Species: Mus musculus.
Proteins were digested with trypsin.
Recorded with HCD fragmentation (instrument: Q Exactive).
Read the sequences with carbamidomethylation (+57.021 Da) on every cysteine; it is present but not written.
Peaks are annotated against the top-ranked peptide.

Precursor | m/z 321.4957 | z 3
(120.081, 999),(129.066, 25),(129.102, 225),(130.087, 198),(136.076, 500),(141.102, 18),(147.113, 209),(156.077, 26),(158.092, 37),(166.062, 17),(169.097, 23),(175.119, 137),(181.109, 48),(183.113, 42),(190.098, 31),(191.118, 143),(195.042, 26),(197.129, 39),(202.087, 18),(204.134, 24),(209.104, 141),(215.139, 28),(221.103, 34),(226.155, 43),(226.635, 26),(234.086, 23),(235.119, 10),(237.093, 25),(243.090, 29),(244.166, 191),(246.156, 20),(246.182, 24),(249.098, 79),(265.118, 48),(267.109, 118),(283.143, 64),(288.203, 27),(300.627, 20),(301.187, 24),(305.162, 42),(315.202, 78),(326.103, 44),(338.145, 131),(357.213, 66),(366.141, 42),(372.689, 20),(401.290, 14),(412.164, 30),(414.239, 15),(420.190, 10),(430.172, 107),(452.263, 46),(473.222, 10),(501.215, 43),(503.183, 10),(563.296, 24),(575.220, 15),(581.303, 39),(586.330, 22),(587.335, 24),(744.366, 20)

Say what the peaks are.
120.081	imm. F
129.102	y_1-H2O
130.087	y_1-NH3
136.076	imm. Y
141.102	internal AP-CO
147.113	y_1
169.097	internal AP
181.109	internal HA-CO
191.118	a_2
209.104	internal HA
226.155	y_2-H2O
226.635	y_4^2+
244.166	y_2
249.098	internal EH-H2O
267.109	internal EH
315.202	y_3
338.145	internal EHA
372.689	y_6^2+
412.164	internal YEH-H2O
430.172	internal YEH
452.263	y_4
563.296	y_5-H2O
581.303	y_5
744.366	y_6

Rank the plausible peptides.
  AFYEHAPK 99%

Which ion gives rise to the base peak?
m/z 120.081 = imm. F; the immonium ion of phenylalanine.